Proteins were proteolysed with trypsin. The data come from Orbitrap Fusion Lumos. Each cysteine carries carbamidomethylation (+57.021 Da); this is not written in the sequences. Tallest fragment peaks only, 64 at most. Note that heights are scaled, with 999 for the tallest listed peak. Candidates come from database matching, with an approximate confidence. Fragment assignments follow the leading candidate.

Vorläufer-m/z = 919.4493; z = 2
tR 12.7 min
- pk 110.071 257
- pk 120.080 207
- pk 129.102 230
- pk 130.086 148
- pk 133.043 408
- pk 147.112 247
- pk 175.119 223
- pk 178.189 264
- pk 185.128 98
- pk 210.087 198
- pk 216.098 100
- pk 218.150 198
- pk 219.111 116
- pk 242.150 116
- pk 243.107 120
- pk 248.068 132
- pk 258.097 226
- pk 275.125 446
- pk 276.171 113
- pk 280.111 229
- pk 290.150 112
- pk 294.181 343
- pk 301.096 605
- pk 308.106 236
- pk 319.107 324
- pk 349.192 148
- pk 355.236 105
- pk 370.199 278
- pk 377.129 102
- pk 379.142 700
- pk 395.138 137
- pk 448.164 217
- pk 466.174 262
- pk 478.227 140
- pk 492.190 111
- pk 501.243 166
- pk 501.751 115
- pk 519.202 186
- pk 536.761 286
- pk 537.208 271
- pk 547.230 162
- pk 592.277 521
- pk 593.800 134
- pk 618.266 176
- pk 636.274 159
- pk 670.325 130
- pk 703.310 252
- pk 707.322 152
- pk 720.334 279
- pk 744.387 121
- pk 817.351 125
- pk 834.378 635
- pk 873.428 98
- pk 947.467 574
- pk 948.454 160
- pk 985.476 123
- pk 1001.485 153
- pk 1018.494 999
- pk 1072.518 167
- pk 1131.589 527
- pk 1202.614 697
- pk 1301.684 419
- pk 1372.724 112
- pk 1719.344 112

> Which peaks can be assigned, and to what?
  147.112 y1 +K
  218.150 y2 +A
  349.192 y3 +M
  478.227 y4 +E
  592.277 y5 +N
  720.334 y6 +Q
  834.378 y7 +N
  947.467 y8 +L
  1018.494 y9 +A
  1131.589 y10 +L
  1202.614 y11 +A
  1301.684 y12 +V
  1372.724 y13 +A
  319.107 b3 +ASC
  466.174 b4 +F
  537.208 b5 +A
  636.274 b6 +V
  707.322 b7 +A
  129.102 y1-18
  130.086 y1-17
  703.310 y6-17
  817.351 y7-17
  1001.485 y9-17
  501.243 y9-17(2+)
  301.096 b3-18
  448.164 b4-18
  519.202 b5-18
  618.266 b6-18
  873.428 b9-18
  185.128 internal AL
  219.111 internal FA
  242.150 internal AVA
  243.107 internal NQ
  248.068 internal SC
  280.111 internal CF-28
  308.106 internal CF
  355.236 internal AVAL
  377.129 internal SCF-18
  379.142 internal CFA
  395.138 internal SCF
  120.080 immonium F
  133.043 immonium C(cam)

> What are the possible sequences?
1. ASCFAVALALNQNEMAK - high, 99%